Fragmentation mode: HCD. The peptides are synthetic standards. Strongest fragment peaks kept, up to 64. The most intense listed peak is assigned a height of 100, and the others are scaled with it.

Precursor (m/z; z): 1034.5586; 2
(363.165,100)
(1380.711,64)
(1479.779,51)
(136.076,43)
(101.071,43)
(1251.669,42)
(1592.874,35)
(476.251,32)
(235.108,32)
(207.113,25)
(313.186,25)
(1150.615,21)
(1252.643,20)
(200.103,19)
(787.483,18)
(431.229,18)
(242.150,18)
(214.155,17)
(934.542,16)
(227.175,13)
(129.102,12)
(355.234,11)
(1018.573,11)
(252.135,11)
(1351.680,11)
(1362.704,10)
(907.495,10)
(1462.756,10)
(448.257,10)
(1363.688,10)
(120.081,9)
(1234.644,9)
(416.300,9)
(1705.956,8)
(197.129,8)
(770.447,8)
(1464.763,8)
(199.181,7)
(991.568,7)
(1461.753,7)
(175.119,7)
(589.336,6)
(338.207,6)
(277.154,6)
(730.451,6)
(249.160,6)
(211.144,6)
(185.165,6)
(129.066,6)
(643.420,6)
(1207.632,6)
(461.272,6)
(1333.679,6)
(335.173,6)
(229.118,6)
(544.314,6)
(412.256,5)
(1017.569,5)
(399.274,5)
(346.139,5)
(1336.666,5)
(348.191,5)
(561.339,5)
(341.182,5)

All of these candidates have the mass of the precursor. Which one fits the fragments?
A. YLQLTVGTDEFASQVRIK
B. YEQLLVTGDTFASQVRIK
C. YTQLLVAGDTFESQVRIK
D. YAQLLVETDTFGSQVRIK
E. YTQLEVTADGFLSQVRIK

YAQLLVETDTFGSQVRIK, choice D. Matched fragment ions of the b and y series: 4 for A, 3 for B, 3 for C, 15 for D and 3 for E.

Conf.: 0.99
Labelled peaks: 416.300 [y3+], 643.420 [y5+], 730.451 [y6+], 787.483 [y7+], 934.542 [y8+], 1150.615 [y10+], 1251.669 [y11+], 1380.711 [y12+], 1479.779 [y13+], 1592.874 [y14+], 1705.956 [y15+], 235.108 [b2+], 363.165 [b3+], 476.251 [b4+], 589.336 [b5+], 129.102 [y1-H2O+], 399.274 [y3-NH3+], 770.447 [y7-NH3+], 1017.569 [y9-H2O+], 1018.573 [y9-NH3+], 1234.644 [y11-NH3+], 1362.704 [y12-H2O+], 1363.688 [y12-NH3+], 1461.753 [y13-H2O+], 1462.756 [y13-NH3+], 346.139 [b3-NH3+], 207.113 [a2+], 335.173 [a3+], 448.257 [a4+], 561.339 [a5+], 199.181 [int LL-CO], 200.103 [int AQ], 214.155 [int QL-CO], 227.175 [int LL], 229.118 [int VE], 242.150 [int QL], 313.186 [int AQL], 355.234 [int QLL], 101.071 [imm Q], 120.081 [imm F], 136.076 [imm Y]